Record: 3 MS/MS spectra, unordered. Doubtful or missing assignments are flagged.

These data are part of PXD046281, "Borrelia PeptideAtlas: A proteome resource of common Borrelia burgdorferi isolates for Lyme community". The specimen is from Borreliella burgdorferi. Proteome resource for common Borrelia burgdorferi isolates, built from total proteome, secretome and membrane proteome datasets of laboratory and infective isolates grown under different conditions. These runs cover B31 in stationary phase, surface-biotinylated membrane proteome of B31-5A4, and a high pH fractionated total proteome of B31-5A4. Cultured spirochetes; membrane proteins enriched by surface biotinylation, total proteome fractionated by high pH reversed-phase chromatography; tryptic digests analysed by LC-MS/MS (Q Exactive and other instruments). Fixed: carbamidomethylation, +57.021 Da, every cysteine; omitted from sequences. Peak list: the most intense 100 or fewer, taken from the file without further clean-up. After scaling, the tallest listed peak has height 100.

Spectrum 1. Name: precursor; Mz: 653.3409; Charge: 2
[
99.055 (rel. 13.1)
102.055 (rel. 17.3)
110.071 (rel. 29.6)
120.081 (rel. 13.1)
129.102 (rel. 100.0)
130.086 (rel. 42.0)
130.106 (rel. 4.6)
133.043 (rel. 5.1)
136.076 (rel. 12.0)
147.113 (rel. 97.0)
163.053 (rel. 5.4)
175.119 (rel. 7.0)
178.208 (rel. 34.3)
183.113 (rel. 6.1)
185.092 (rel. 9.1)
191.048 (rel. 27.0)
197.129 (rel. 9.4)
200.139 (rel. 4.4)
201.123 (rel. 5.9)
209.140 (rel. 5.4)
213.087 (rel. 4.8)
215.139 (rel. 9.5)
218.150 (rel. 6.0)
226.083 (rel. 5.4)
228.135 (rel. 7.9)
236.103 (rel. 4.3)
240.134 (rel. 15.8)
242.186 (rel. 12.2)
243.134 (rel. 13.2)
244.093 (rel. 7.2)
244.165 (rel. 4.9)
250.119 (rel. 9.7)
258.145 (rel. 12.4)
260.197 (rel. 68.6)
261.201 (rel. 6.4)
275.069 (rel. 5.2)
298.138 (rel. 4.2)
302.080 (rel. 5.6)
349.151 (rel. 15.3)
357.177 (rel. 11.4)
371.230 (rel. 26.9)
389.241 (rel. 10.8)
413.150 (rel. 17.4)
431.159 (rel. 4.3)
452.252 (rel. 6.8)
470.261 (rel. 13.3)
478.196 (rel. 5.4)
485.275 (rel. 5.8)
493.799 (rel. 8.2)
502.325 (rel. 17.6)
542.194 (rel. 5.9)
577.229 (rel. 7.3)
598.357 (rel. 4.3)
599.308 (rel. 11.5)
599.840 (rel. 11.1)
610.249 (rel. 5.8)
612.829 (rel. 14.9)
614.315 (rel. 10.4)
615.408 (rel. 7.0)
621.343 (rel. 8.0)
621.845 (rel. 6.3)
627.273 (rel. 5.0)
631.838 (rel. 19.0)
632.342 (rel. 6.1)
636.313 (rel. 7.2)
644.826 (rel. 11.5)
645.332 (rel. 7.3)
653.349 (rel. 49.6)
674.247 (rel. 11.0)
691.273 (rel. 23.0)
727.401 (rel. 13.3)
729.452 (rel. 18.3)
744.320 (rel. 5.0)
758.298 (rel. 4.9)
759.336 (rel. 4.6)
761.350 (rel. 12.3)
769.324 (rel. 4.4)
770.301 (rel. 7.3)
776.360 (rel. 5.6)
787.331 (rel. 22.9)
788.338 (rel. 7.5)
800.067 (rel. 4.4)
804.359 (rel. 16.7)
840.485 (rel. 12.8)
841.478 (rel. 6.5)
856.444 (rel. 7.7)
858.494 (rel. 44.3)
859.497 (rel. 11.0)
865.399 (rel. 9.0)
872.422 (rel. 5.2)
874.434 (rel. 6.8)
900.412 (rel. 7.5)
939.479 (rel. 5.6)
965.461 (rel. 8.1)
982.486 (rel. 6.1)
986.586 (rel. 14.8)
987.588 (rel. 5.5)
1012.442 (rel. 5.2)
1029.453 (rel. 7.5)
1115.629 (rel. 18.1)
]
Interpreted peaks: y1 (147.113); y2 (260.197); y3 (389.241); y4 (502.325); y5 (615.408); y6 (729.452); y7 (858.494); y8 (986.586); y8^2+ (493.799); y9 (1115.629); y1-18 (129.102); y1-17 (130.086); y2-18 (242.186); y3-18 (371.230); y7-18 (840.485); int ENI (357.177); int ENIL (470.261); int KENI (485.275); imm. E (102.055); y1-18 isotope (130.106); y2 isotope (261.201); y7-18 isotope (841.478); y7 isotope (859.497); y8 isotope (987.588)
Best hit: [+42.0106]-M[+15.9949]EKENILEIK with an M+1 precursor
Confidence: 99%
Lower-ranked matches: none
Calculated monoisotopic mass: 1303.6694 Da
Bond coverage: 9 of 9
Residues the ladder does not order: none

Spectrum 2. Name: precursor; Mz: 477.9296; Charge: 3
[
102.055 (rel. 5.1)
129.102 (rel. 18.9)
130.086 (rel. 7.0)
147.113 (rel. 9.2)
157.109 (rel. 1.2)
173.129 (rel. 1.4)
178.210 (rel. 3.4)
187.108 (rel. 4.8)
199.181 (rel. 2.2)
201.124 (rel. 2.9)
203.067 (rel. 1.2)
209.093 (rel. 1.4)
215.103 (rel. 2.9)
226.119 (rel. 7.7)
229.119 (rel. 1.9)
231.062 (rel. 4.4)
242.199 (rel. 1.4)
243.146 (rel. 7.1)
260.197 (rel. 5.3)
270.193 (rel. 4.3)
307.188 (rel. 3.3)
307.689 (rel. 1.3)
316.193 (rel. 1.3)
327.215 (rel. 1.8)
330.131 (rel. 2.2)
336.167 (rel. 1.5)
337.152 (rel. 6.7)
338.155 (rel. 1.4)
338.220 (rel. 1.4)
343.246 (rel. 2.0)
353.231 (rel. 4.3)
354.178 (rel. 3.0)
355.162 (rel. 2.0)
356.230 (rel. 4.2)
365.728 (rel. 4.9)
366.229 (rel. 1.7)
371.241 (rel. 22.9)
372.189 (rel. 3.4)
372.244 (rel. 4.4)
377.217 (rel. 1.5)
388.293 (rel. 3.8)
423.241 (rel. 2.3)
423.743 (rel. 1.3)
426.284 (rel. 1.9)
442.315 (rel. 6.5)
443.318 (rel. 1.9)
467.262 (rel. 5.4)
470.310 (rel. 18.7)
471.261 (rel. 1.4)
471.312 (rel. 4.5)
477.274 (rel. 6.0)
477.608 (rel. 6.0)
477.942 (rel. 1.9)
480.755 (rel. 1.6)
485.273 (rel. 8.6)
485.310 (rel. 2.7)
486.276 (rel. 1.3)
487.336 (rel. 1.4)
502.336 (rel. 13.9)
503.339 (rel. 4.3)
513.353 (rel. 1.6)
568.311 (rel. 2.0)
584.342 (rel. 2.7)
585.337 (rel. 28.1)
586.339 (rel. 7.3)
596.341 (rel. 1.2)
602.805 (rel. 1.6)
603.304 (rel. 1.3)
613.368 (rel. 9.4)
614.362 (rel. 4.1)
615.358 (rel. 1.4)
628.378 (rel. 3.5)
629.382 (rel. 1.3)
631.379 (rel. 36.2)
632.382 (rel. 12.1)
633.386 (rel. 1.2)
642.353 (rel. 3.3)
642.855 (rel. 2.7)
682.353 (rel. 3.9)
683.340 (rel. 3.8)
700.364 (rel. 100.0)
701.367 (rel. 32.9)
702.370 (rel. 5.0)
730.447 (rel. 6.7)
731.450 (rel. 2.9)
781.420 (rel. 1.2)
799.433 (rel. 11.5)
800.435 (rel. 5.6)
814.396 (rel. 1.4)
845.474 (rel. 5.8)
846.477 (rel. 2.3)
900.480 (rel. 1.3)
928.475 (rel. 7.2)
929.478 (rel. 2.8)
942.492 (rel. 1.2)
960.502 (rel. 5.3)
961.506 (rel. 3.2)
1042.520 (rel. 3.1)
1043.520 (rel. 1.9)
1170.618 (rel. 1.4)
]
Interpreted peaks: -
Best hit: unknown

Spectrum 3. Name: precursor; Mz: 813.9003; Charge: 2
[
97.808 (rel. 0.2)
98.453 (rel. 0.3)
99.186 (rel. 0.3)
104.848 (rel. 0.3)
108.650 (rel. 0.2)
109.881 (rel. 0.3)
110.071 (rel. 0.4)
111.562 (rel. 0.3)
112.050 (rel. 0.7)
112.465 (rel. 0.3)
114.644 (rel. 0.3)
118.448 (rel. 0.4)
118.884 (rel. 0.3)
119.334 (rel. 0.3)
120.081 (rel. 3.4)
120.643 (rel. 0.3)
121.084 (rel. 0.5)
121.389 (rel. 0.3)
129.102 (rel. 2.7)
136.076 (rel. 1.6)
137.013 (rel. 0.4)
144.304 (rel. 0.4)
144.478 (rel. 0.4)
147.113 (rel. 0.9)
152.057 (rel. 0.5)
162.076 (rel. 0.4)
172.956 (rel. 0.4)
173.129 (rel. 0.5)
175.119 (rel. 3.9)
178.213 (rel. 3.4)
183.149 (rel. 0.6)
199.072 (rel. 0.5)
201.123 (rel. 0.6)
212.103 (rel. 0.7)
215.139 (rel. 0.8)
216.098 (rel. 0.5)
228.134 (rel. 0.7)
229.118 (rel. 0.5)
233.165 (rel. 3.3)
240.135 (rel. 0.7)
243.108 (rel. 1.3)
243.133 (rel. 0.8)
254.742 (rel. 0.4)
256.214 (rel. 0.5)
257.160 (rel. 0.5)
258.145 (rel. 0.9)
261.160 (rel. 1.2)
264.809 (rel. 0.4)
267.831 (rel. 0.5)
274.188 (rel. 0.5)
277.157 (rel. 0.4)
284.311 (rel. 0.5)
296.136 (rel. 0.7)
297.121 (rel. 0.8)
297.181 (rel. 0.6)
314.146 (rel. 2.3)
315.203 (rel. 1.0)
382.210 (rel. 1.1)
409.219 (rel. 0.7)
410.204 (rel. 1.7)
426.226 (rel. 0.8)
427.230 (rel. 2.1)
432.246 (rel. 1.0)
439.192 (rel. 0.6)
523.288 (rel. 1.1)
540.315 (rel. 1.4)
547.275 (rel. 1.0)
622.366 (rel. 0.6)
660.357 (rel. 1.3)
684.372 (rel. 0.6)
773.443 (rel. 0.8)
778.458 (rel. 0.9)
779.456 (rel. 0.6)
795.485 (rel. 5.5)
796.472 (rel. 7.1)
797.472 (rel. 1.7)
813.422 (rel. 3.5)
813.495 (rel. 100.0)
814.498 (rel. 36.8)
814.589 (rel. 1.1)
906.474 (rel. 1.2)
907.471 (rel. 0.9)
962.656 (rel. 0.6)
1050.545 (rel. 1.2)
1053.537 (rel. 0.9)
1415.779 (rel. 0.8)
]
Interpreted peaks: -
Best hit: no confident match